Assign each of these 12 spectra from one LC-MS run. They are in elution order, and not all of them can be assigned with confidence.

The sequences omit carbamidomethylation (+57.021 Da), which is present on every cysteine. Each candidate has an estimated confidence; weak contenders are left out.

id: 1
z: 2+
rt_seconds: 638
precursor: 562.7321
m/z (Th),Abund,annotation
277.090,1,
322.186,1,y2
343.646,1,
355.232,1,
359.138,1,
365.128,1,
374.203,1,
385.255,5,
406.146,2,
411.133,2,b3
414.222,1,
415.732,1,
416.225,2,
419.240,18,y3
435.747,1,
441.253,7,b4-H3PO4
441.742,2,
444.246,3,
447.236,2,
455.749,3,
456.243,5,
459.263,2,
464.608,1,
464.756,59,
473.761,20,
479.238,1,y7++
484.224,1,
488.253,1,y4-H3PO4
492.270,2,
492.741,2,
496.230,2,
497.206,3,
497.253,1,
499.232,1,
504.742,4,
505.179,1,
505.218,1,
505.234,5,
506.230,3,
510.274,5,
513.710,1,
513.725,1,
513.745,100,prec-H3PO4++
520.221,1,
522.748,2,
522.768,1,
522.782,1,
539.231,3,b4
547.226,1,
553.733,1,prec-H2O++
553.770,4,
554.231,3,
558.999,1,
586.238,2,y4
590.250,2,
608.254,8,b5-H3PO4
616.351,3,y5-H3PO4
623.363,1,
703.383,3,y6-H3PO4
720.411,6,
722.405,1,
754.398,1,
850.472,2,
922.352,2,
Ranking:
1) S(+79.97)RSKS(+79.97)PFR | very strong, 98%

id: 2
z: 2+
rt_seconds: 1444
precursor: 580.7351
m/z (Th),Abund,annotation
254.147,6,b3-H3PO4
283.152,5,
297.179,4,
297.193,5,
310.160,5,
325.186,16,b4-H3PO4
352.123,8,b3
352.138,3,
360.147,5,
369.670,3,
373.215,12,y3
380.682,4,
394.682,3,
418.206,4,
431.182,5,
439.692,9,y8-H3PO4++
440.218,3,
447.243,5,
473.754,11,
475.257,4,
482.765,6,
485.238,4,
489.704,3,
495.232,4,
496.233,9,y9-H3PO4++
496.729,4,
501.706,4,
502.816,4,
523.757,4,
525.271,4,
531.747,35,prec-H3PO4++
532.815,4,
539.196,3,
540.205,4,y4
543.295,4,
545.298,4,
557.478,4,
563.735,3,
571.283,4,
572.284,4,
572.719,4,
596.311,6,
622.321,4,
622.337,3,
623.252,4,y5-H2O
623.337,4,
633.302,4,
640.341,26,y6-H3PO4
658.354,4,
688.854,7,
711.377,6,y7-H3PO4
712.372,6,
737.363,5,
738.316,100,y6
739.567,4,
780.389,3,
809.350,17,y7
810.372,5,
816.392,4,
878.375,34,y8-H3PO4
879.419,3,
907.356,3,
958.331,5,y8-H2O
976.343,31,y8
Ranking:
1) AIS(+79.97)APTS(+79.97)PTR | strong, 95%

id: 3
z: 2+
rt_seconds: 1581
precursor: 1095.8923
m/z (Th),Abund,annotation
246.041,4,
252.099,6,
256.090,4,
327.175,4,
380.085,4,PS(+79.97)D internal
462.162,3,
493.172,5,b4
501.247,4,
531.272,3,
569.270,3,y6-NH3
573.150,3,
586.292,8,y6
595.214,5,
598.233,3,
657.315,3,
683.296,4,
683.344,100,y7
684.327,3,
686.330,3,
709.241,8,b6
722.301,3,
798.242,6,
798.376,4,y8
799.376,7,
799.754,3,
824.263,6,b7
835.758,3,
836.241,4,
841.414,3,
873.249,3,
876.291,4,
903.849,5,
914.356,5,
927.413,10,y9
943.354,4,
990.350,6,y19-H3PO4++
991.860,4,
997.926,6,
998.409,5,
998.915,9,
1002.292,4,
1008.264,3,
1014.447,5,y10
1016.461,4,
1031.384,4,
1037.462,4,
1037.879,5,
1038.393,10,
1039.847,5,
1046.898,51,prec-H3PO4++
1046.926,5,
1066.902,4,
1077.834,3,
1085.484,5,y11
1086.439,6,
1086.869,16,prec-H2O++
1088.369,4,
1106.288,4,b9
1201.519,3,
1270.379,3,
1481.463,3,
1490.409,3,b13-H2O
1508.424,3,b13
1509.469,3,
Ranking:
1) LPS(+79.97)DTDDS(+79.97)DASEDPGPGAER | moderate, 80%
2) LPSDT(+79.97)DDS(+79.97)DASEDPGPGAER | very weak, 15%
The doubt is over which residue is modified.

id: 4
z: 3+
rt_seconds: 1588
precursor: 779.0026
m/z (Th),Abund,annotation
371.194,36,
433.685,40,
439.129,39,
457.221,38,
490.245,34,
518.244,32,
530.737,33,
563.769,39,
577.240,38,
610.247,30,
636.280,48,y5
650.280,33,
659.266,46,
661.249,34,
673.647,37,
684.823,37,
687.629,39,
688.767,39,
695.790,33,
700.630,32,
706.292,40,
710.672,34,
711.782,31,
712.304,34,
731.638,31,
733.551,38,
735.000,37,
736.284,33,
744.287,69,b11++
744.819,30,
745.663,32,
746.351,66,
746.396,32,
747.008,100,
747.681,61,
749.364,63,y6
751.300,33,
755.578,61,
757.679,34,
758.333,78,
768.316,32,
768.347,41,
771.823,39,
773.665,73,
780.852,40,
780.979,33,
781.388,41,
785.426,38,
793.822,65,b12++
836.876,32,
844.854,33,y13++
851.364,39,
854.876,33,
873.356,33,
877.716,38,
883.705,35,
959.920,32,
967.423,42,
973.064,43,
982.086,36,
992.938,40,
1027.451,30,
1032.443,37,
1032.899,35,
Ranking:
1) AFQYHS(+79.97)KEQQCVIM(+15.99)AENR | weak, 45%
2) AFQY(+79.97)HSKEQQCVIM(+15.99)AENR | very weak, 15%
The doubt is over which residue is modified.

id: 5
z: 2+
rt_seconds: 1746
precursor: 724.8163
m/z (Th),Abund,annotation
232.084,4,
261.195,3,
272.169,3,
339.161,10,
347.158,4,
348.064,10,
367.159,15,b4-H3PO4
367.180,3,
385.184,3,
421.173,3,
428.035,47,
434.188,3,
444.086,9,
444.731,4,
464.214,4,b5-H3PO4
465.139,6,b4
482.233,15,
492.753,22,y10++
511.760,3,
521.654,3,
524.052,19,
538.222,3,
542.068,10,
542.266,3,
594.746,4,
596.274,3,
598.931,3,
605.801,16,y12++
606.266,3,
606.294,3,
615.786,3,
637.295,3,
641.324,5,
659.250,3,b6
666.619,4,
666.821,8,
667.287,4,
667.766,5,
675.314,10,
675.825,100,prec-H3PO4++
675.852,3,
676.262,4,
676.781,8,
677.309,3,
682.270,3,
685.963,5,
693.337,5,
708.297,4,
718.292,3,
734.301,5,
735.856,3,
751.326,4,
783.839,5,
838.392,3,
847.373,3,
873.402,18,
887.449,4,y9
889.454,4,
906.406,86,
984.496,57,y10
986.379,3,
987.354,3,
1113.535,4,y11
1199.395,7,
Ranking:
1) AS(+79.97)PEPPDSAEGALK | strong, 90%

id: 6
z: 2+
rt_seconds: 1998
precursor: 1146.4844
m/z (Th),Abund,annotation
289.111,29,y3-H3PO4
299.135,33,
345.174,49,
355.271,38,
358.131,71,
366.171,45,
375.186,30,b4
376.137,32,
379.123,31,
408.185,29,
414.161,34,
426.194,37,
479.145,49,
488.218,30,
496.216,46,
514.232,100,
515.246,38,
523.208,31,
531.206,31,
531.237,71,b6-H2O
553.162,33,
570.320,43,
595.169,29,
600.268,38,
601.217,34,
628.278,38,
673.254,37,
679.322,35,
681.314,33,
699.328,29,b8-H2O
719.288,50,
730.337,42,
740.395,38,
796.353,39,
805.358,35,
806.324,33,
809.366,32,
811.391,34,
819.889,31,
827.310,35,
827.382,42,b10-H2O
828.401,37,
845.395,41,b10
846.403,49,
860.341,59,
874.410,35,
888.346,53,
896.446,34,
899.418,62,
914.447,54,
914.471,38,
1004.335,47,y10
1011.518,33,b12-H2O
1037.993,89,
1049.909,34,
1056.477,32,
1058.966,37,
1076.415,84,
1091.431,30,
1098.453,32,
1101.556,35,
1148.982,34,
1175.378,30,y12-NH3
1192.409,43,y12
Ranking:
1) SVSTSSPAGAAIASTSGASNNSS(+79.97)SN | very weak, 35%
2) SVSTSSPAGAAIASTSGASNNS(+79.97)SSN | very weak, 10%
3) SVSTSSPAGAAIASTSGASNNSSS(+79.97)N | very weak, 10%
The doubt is over which residue is modified.

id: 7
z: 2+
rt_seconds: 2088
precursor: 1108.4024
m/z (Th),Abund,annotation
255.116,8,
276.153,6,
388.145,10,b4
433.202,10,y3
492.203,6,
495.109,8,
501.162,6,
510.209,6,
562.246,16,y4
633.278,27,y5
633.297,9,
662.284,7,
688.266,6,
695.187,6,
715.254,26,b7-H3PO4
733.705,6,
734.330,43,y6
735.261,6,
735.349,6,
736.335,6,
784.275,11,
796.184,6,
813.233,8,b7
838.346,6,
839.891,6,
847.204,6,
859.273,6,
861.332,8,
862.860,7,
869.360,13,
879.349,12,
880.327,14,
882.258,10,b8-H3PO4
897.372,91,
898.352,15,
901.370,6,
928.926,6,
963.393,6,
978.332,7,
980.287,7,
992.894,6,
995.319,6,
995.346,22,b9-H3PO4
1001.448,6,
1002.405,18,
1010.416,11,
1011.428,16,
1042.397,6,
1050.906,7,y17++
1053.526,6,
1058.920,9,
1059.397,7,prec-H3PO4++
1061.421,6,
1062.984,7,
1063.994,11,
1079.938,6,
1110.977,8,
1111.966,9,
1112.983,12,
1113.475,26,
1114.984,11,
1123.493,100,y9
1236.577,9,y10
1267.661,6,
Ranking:
1) DSGQES(+79.97)ES(+79.97)IPEYTAEEER | strong, 95%

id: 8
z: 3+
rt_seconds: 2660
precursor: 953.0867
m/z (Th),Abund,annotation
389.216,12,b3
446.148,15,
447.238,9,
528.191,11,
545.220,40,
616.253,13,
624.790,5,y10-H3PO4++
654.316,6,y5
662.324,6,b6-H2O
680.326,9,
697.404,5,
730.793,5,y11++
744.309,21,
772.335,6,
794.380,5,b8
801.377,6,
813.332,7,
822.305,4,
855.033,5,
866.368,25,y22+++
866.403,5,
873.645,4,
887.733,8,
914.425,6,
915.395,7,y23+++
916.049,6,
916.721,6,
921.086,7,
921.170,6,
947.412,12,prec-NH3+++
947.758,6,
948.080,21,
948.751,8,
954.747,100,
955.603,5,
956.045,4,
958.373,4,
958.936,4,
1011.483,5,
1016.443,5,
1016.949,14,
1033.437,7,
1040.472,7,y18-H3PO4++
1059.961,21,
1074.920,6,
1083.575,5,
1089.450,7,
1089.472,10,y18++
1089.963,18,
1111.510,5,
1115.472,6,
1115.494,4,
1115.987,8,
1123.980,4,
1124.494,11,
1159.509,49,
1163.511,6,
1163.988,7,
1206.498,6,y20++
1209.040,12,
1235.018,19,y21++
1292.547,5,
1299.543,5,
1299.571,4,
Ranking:
1) IFQGSFGGPTLYENPHYQS(+79.97)PNMHR | strong, 90%

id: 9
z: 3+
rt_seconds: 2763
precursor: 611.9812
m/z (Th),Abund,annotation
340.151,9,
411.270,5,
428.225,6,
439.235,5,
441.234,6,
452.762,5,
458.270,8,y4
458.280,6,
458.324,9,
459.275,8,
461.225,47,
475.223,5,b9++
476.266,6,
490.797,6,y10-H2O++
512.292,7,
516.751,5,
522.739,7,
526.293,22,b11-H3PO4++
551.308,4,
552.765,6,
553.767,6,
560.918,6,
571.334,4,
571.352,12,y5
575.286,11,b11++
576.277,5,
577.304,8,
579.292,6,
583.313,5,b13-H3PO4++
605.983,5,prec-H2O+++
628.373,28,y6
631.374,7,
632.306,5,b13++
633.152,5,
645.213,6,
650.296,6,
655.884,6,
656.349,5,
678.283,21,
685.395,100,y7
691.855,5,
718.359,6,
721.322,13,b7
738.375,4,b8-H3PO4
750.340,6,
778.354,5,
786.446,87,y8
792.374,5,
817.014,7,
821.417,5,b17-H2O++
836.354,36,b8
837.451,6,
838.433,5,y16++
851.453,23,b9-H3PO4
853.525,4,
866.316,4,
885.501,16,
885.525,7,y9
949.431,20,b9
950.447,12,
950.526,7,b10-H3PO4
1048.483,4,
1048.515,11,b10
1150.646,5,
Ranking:
1) SAAKS(+79.97)PVDIVTGGISPVR | strong, 90%
2) S(+79.97)AAKSPVDIVTGGISPVR | very weak, 10%
The doubt is over which residue is modified.

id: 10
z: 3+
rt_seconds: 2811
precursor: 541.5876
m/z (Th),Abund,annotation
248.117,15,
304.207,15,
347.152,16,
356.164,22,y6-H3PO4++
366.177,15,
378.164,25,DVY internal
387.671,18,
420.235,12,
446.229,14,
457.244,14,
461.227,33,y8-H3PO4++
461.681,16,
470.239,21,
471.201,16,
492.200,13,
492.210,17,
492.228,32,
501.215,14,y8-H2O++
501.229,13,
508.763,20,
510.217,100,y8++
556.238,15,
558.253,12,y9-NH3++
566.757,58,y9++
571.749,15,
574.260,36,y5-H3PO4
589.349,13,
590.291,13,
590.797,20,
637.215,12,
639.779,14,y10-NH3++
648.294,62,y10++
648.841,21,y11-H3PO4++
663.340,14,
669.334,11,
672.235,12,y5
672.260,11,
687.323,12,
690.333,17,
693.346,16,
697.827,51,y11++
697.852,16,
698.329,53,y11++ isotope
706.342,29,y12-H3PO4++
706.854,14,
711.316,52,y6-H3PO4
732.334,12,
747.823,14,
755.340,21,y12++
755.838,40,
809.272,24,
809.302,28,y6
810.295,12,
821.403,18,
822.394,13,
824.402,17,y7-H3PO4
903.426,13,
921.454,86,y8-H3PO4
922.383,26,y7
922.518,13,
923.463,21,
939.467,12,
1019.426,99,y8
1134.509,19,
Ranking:
1) IDVYLPLHSS(+79.97)QDR | weak, 55%
2) IDVYLPLHS(+79.97)SQDR | weak, 45%
The doubt is over which residue is modified.

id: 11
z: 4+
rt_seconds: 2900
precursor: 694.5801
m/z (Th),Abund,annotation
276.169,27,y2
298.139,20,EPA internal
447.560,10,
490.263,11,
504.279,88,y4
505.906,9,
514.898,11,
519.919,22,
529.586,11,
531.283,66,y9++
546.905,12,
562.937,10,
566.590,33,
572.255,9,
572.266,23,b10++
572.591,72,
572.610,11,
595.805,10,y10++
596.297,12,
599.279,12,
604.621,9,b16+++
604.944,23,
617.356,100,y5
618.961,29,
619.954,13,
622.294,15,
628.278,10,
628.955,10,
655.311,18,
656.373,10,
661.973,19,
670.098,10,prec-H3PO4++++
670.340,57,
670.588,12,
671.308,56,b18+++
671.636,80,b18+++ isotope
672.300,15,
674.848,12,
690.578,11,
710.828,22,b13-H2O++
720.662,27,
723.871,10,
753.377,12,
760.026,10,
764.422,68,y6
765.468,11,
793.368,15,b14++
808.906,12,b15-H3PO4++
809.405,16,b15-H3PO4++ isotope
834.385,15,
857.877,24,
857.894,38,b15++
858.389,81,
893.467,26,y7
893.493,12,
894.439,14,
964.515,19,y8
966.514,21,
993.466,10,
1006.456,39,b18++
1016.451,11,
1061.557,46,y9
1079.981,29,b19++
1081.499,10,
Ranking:
1) VRVS(+79.97)GQGLHEGHTFEPAEFIIDTR | strong, 85%

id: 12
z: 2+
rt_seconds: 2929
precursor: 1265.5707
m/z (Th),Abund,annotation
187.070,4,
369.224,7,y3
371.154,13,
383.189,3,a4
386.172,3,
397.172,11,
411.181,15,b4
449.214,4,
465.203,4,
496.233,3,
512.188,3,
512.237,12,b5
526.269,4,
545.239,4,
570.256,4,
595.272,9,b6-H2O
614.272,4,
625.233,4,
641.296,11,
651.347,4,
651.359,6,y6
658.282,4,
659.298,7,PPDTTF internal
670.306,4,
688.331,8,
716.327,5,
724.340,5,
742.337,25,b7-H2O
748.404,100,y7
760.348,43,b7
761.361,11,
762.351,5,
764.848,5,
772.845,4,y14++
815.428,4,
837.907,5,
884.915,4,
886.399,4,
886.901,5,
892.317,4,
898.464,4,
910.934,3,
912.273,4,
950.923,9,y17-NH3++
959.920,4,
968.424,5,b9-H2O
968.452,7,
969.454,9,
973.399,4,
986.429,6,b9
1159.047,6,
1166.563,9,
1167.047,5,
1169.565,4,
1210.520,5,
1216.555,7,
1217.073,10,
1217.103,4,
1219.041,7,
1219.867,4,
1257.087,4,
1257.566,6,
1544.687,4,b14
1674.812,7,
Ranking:
1) TPPDTTFPEPTCLSAS(+79.97)PPNAPPR | weak, 50%
2) TPPDTTFPEPTCLS(+79.97)ASPPNAPPR | very weak, 35%
The doubt is over which residue is modified.

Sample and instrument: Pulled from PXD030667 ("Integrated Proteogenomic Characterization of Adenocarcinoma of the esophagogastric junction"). Biological source: Homo sapiens. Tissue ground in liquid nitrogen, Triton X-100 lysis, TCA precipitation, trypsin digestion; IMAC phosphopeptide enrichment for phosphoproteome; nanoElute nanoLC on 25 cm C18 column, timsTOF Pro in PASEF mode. The proteins had been digested by trypsin.